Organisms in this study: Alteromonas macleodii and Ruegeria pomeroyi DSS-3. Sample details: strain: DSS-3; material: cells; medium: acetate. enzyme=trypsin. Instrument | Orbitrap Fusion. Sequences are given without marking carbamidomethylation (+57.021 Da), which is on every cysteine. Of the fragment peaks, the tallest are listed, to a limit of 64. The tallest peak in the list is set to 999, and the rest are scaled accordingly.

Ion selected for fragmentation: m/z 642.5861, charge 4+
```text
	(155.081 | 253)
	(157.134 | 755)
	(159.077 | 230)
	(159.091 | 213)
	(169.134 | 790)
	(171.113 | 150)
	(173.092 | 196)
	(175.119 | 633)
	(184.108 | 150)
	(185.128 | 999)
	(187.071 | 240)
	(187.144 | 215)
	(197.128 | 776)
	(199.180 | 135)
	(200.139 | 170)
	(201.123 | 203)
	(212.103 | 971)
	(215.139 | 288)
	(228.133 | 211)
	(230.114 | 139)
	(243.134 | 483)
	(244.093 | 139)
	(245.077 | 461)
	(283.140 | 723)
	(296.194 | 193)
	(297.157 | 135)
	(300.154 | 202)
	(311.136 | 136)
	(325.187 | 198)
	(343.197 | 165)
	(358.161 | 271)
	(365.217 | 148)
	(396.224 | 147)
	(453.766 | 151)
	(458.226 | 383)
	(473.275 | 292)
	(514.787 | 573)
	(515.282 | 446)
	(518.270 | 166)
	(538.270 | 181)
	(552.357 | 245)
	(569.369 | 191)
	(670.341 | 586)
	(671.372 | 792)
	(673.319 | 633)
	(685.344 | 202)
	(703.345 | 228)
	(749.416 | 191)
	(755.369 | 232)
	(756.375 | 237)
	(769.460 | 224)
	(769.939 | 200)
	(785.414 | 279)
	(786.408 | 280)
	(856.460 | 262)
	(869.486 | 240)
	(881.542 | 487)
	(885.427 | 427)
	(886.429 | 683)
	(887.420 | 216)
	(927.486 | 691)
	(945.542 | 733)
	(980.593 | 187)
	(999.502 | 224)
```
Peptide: QVTDTGAIEAALDEIIAANPAQVEK
Confidence: high
Mods: none
Precursor mass error: +1.0 ppm
Bonds covered: 7 of 24
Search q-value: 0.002
Organism: Ruegeria pomeroyi
Measured neutral mass: 2566.315 Da
Interpreted peaks:
671.372 → y6
785.414 → y7
856.460 → y8
927.486 → y9
228.133 → b2
673.319 → b7
786.408 → b8
200.139 → a2